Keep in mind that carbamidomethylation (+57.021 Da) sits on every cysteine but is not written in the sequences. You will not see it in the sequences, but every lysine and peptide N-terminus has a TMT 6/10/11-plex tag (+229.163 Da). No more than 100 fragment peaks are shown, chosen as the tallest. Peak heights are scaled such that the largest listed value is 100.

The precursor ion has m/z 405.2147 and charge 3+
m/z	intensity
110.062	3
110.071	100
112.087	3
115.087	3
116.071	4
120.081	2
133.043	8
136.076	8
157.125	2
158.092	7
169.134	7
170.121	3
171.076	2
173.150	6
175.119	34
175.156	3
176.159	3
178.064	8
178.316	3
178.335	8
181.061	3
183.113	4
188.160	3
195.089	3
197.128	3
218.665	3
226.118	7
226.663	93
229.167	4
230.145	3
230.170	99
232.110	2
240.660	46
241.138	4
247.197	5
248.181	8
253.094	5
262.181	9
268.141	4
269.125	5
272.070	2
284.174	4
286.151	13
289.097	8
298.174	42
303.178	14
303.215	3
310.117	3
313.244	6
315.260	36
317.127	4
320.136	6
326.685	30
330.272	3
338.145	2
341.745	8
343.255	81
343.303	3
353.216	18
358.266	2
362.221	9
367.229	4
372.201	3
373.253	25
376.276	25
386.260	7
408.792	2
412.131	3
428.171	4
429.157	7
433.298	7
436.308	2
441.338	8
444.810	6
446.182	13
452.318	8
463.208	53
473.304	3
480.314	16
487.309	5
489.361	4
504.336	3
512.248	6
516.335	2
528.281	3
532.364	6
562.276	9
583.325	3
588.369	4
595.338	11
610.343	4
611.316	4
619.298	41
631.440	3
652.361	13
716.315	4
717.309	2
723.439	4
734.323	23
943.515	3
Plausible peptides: {"LHDGVCQR": "near certain"}
Elemental formula: C47[13C]4H85N16[15N]O15S; Explained intensity: 62%; Backbone bonds with an ion: 7 of 7; Protein's organism: Homo sapiens; Precursor neutral mass: 1212.622 Da; Stretches of unproven order: none
Peaks accounted for: 110.071 (immonium H), 230.170 (whole tag), 343.255 (b1+), 463.208 (y3+), 240.660 (b2++), 298.174 (b3++), 619.298 (y5+), 315.260 (a1+), 175.119 (y1+), 326.685 (b4++), 734.323 (y6+), 480.314 (b2+), 303.178 (y2+), 286.151 (y2-NH3+), 446.182 (y3-NH3+), 652.361 (b4+), 595.338 (b3+), 562.276 (y4+), 133.043 (immonium C(cam)), 452.318 (a2+), 289.097 (int CQ), 158.092 (y1-NH3+), 253.094 (int HD), 716.315 (y6-H2O+), 317.127 (int GVC), 112.087 (immonium R-NH3), 310.117 (int HDG), 232.110 (y3++)

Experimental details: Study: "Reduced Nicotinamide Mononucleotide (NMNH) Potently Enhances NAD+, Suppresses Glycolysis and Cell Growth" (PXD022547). The specimen is from Homo sapiens. Sample conditions: material: cultured cells. The digesting enzyme was trypsin. The instrument in this experiment was Orbitrap Fusion Lumos; ions were fragmented by HCD.